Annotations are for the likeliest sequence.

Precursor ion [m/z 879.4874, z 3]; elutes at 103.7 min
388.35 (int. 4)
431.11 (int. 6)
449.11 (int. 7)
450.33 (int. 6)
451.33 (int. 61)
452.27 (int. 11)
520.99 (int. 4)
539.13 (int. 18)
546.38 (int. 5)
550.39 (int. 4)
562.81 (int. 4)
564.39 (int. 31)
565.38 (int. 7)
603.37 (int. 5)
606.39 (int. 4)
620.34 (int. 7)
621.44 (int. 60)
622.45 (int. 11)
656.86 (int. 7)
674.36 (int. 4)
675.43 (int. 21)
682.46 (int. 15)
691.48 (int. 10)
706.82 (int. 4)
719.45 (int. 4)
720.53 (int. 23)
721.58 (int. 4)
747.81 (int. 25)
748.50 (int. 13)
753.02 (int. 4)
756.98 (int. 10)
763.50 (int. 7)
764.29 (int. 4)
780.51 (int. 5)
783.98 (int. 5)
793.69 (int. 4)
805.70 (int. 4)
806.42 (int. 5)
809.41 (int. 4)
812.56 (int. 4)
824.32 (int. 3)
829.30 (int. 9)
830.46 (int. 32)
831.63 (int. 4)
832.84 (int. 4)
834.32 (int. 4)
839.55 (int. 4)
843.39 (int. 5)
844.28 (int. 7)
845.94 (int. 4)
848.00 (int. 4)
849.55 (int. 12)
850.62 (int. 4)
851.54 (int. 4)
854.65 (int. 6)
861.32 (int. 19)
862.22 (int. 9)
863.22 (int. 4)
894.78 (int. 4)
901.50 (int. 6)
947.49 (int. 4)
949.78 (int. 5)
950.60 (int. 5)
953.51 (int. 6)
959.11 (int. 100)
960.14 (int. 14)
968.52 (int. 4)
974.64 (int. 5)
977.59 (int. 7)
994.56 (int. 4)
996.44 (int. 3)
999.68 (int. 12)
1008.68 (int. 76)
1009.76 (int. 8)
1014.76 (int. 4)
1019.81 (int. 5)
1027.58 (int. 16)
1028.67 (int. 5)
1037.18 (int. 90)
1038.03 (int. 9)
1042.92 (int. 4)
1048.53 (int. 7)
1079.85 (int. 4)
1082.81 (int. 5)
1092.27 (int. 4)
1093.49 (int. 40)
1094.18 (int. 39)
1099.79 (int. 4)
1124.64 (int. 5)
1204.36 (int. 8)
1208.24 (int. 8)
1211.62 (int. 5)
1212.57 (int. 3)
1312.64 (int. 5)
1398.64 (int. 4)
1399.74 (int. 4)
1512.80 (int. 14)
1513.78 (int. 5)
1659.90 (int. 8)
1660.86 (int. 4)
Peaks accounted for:
m/z 451.33: y1+
m/z 564.39: y2+
m/z 621.44: y3+
m/z 720.53: y4+
m/z 849.55: y5+
m/z 977.59: y6+
m/z 1124.64: y7+
m/z 562.81: y7++
m/z 675.43: b3+
m/z 901.50: b5+
m/z 1048.53: b6+
m/z 1211.62: b7+
m/z 1312.64: b8+
m/z 656.86: b8++
m/z 1512.80: b10+
m/z 756.98: b10++
m/z 1659.90: b11+
m/z 830.46: b11++
m/z 959.11: b13++
m/z 1008.68: b14++
m/z 1037.18: b15++
m/z 1093.49: b16++
m/z 691.48: b9-H2O++
m/z 999.68: b14-H2O++
m/z 452.27: y1+ iso1
m/z 565.38: y2+ iso1
m/z 622.45: y3+ iso1
m/z 721.58: y4+ iso1
m/z 850.62: y5+ iso1
m/z 1212.57: b7+ iso1
m/z 1513.78: b10+ iso1
m/z 1660.86: b11+ iso1
First choice: [TMTpro]-QLEPEFYTSLFQEVGLK[TMTpro] 99%
Mods: a TMTpro tag on the N-terminus and a TMTpro tag on K17 | Calculated monoisotopic mass: 2635.4395 Da | Cleavages seen: 12 of 16 | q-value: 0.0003 | Source protein: Ral GTPase-activating protein subunit beta (RALGAPB, Q86X10) | Position in protein: 1474-1490 | Species: Homo sapiens | Precursor neutral mass: 2635.440 Da

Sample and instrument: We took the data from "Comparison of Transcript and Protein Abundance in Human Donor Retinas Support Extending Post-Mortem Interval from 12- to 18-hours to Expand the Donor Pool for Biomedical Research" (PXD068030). The sample under study is from Homo sapiens. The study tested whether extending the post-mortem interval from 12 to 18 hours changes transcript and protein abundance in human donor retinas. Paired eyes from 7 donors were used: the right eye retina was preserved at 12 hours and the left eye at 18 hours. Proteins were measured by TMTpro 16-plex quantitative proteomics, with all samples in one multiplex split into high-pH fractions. Experimental condition: material: retina (macular punch inferior to fovea); mixed in multiplex: post-mortem interval 12 h and 18 h, 7 donors; fraction: high pH fraction 32% acetonitrile. The proteins had been digested by trypsin. The instrument was Orbitrap Eclipse, and the fragmentation method was CID. MS2 resolution: low (0.5 m/z tolerance).